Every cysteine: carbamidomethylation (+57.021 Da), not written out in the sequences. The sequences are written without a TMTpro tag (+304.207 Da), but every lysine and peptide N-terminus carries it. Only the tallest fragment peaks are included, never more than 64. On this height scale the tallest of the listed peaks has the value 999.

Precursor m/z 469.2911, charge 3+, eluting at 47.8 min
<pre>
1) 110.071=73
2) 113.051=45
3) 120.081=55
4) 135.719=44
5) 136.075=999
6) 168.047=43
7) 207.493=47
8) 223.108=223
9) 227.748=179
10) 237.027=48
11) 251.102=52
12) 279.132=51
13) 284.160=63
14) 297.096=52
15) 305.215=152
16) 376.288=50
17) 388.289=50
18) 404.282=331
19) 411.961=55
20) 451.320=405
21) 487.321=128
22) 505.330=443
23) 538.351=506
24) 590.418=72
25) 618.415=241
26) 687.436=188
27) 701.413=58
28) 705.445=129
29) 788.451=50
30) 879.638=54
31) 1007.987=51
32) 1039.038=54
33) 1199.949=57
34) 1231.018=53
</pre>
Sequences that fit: {"VTLSYSK": "99%"}
PTMs: only the fixed ones
Monoisotopic mass: 1404.8474 Da
Bond coverage: 6 of 6
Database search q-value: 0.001
Order not fixed by the main ion series: none
Assignments:
<pre>
1) 110.071=73 [none]
2) 113.051=45 [none]
3) 120.081=55 [none]
4) 135.719=44 [none]
5) 136.075=999 [imm(Y)]
6) 168.047=43 [none]
7) 207.493=47 [none]
8) 223.108=223 [SY-CO internal]
9) 227.748=179 [none]
10) 237.027=48 [none]
11) 251.102=52 [SY internal]
12) 279.132=51 [none]
13) 284.160=63 [none]
14) 297.096=52 [none]
15) 305.215=152 [whole tag]
16) 376.288=50 [a1]
17) 388.289=50 [none]
18) 404.282=331 [b1]
19) 411.961=55 [none]
20) 451.320=405 [y1]
21) 487.321=128 [b2-H2O]
22) 505.330=443 [b2]
23) 538.351=506 [y2]
24) 590.418=72 [a3]
25) 618.415=241 [b3]
26) 687.436=188 [b4-H2O]
27) 701.413=58 [y3]
28) 705.445=129 [b4]
29) 788.451=50 [y4]
30) 879.638=54 [none]
31) 1007.987=51 [none]
32) 1039.038=54 [none]
33) 1199.949=57 [none]
34) 1231.018=53 [none]
</pre>

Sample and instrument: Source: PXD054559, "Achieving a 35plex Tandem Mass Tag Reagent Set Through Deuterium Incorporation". The sample material stems from Homo sapiens. Sample details: material: cells. The proteins had been digested by trypsin. Fragmentation was carried out by HCD.